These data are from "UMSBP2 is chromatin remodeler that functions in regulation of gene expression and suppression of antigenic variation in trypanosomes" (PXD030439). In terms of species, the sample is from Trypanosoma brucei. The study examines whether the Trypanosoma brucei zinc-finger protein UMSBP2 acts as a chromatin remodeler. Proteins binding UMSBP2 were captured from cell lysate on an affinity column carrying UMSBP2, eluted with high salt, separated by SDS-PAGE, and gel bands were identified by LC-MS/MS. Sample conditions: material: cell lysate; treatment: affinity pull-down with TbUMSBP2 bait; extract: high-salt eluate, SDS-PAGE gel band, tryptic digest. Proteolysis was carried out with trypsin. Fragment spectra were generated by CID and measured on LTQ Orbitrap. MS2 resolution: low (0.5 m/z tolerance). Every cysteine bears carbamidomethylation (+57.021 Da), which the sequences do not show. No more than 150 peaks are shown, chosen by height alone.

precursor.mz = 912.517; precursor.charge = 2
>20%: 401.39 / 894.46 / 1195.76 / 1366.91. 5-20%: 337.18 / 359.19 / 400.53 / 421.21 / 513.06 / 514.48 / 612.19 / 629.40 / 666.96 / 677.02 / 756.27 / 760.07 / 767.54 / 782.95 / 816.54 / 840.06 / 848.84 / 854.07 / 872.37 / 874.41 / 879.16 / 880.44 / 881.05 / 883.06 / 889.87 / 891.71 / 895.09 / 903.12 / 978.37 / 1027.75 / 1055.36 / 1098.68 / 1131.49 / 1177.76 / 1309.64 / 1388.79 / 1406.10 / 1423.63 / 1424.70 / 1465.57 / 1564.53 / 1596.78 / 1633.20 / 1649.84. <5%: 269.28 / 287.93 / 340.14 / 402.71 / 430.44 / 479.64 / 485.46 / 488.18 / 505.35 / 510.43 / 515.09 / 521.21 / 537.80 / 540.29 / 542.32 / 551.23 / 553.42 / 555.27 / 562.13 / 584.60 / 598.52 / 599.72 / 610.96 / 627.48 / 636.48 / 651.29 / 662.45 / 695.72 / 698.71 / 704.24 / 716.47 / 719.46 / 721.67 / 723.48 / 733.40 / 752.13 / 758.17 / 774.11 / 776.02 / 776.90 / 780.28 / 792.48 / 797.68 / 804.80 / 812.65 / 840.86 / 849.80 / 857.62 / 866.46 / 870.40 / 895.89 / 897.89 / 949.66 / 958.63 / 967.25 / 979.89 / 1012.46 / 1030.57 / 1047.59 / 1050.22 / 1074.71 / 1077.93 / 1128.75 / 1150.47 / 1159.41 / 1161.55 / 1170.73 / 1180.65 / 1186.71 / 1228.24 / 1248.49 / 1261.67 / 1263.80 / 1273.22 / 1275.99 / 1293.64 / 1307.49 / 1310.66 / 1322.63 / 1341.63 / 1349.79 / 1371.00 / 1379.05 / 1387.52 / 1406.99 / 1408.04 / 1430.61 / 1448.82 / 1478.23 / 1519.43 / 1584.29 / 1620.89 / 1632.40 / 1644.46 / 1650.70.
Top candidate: VCVVGNPANTNALILLR (prob. 0.99)
Modified residues: only the fixed ones
Formula: C79H138N24O23S
Intensity explained: 38%
Organism: Trypanosoma brucei
Neutral mass: 1823.019 Da
Labelled peaks: y11+ (1195.76), y13+ (1366.91), y3+ (401.39), b9-NH3+ (894.46), y12+ (1309.64), b16+ (1649.84), y9+ (1027.75), b6-NH3+ (612.19), b3+ (359.19), y4+ (514.48), y15++ (782.95), b6+ (629.40), y10+ (1098.68), y11-H2O+ (1177.76), y13-NH3+ (1349.79), y7+ (812.65), b13-NH3+ (1293.64), b12-NH3+ (1180.65), y14-NH3+ (1448.82), b16+ M+1 (1650.70)